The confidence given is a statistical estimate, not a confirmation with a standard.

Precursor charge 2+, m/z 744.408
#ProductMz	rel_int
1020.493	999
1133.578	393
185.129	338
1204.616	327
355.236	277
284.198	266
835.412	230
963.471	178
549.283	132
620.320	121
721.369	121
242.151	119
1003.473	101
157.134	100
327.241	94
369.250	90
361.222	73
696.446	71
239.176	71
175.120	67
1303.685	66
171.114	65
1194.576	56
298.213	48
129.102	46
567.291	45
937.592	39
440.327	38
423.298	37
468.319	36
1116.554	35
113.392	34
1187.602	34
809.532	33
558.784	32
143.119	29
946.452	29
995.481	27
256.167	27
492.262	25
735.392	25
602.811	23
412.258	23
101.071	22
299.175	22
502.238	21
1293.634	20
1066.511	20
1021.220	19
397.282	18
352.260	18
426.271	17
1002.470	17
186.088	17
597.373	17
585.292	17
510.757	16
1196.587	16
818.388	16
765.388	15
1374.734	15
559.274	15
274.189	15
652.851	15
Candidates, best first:
* IAVALGQNTAGMSVR 99%
Modifications: none
Molecular formula: C62H110N20O20S
Share of listed intensity explained: 83%
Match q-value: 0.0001
Precursor neutral mass: 1486.801 Da
Ions assigned: 175.120 = y1; 274.189 = y2; 361.222 = y3; 492.262 = y4; 549.283 = y5; 620.320 = y6; 721.369 = y7; 835.412 = y8; 963.471 = y9; 1020.493 = y10; 1133.578 = y11; 567.291 = y11^2+; 1204.616 = y12; 602.811 = y12^2+; 1303.685 = y13; 185.129 = b2; 284.198 = b3; 355.236 = b4; 468.319 = b5; 818.388 = y8-NH3; 946.452 = y9-NH3; 1003.473 = y10-NH3; 502.238 = y10-NH3^2+; 1116.554 = y11-NH3; 558.784 = y11-NH3^2+; 157.134 = a2; 327.241 = a4; 440.327 = a5; 143.119 = internal-AV-CO; 171.114 = internal-AV; 186.088 = internal-GQ; 242.151 = internal-AVA; 299.175 = internal-LGQ; 101.071 = immonium Q

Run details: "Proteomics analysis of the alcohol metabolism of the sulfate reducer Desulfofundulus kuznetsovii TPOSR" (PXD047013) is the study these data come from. The sample is from Desulfofundulus sp. TPOSR. The peptides result from digestion with trypsin. Acquired on Orbitrap Exploris 480 with HCD.